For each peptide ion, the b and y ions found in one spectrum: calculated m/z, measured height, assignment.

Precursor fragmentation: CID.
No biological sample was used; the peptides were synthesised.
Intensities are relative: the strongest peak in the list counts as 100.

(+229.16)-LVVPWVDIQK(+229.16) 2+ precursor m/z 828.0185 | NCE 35
mz=343.254 int=21 "b1";
mz=376.276 int=6 "y1";
mz=442.323 int=43 "b2";
mz=504.334 int=5 "y2";
mz=541.391 int=71 "b3";
mz=557.827 int=4 "y7++";
mz=617.418 int=26 "y3";
mz=732.445 int=11 "y4";
mz=923.592 int=5 "b6";
mz=1017.593 int=3 "y6";
mz=1038.619 int=20 "b7";
mz=1114.646 int=100 "y7";
mz=1151.703 int=2 "b8";
mz=1213.714 int=20 "y8";
mz=1279.761 int=3 "b9";
mz=1312.783 int=11 "y9"

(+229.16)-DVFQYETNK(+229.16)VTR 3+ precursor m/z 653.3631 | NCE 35
mz=276.167 int=6 "y2";
mz=345.197 int=36 "b1";
mz=366.750 int=7 "y4++";
mz=375.235 int=3 "y3";
mz=423.772 int=10 "y5++";
mz=444.266 int=26 "b2";
mz=474.295 int=100 "y6++";
mz=538.817 int=21 "y7++";
mz=591.334 int=27 "b3";
mz=684.378 int=11 "y9++";
mz=719.393 int=51 "b4";
mz=732.493 int=3 "y4";
mz=757.912 int=30 "y10++";
mz=792.427 int=37 "b9++";
mz=807.446 int=69 "y11++";
mz=841.961 int=34 "b10++";
mz=846.536 int=7 "y5";
mz=882.456 int=21 "b5";
mz=892.485 int=81 "b11++";
mz=947.584 int=9 "y6";
mz=1011.498 int=33 "b6";
mz=1076.626 int=12 "y7";
mz=1112.546 int=3 "b7";
mz=1226.589 int=2 "b8";
mz=1239.689 int=4 "y8";
mz=1367.748 int=2 "y9"

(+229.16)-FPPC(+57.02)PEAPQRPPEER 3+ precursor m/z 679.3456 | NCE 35
mz=304.162 int=33 "y2";
mz=314.158 int=1 "y5++";
mz=377.239 int=33 "b1";
mz=392.209 int=2 "y6++";
mz=433.204 int=4 "y3";
mz=456.238 int=2 "y7++";
mz=474.291 int=5 "b2";
mz=504.765 int=6 "y8++";
mz=530.257 int=2 "y4";
mz=540.283 int=88 "y9++";
mz=571.344 int=2 "b3";
mz=604.805 int=2 "y10++";
mz=627.310 int=25 "y5";
mz=653.331 int=19 "y11++";
mz=705.364 int=14 "b10++";
mz=731.375 int=16 "b4";
mz=733.346 int=4 "y12++";
mz=753.890 int=2 "b11++";
mz=781.873 int=9 "y13++";
mz=783.411 int=2 "y6";
mz=802.416 int=1 "b12++";
mz=828.428 int=2 "b5";
mz=830.399 int=72 "y14++";
mz=866.938 int=100 "b13++";
mz=931.459 int=33 "b14++";
mz=957.470 int=38 "b6";
mz=1008.522 int=1 "y8";
mz=1028.507 int=5 "b7";
mz=1079.559 int=2 "y9"

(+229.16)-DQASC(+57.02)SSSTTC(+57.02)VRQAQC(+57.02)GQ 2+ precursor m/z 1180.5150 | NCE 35
mz=345.197 int=21 "b1";
mz=473.256 int=23 "b2";
mz=492.187 int=1 "y4";
mz=544.293 int=21 "b3";
mz=563.224 int=2 "y5";
mz=631.325 int=16 "b4";
mz=691.283 int=2 "y6";
mz=791.356 int=20 "b5";
mz=835.377 int=14 "b13++";
mz=847.384 int=29 "y7";
mz=878.388 int=17 "b6";
mz=899.406 int=16 "b14++";
mz=934.925 int=25 "b15++";
mz=944.391 int=1 "y17++";
mz=946.452 int=14 "y8";
mz=965.420 int=18 "b7";
mz=998.954 int=67 "b16++";
mz=1008.420 int=3 "y18++";
mz=1052.452 int=15 "b8";
mz=1078.970 int=41 "b17++";
mz=1106.483 int=23 "y9";
mz=1107.480 int=100 "b18++";
mz=1153.499 int=15 "b9";
mz=1207.531 int=22 "y10";
mz=1254.547 int=9 "b10";
mz=1308.578 int=19 "y11";
mz=1395.610 int=26 "y12";
mz=1414.578 int=12 "b11";
mz=1482.642 int=22 "y13";
mz=1513.646 int=19 "b12";
mz=1569.674 int=25 "y14";
mz=1669.747 int=8 "b13";
mz=1729.705 int=17 "y15";
mz=1797.806 int=3 "b14";
mz=1816.737 int=25 "y16";
mz=1868.843 int=6 "b15";
mz=1887.774 int=16 "y17";
mz=1996.901 int=4 "b16"

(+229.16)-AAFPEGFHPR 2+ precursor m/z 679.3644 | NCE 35
mz=272.172 int=17 "y2";
mz=301.207 int=30 "b1";
mz=307.164 int=3 "y5++";
mz=371.685 int=3 "y6++";
mz=372.244 int=54 "b2";
mz=409.231 int=9 "y3";
mz=420.212 int=3 "y7++";
mz=493.746 int=1 "y8++";
mz=519.313 int=76 "b3";
mz=529.264 int=8 "y9++";
mz=543.782 int=17 "b8++";
mz=556.299 int=6 "y4";
mz=592.309 int=6 "b9++";
mz=613.320 int=100 "y5";
mz=616.366 int=16 "b4";
mz=742.363 int=9 "y6";
mz=745.408 int=55 "b5";
mz=802.430 int=16 "b6";
mz=839.416 int=95 "y7";
mz=949.498 int=41 "b7";
mz=986.484 int=33 "y8";
mz=1057.521 int=35 "y9";
mz=1086.557 int=28 "b8";
mz=1183.610 int=14 "b9"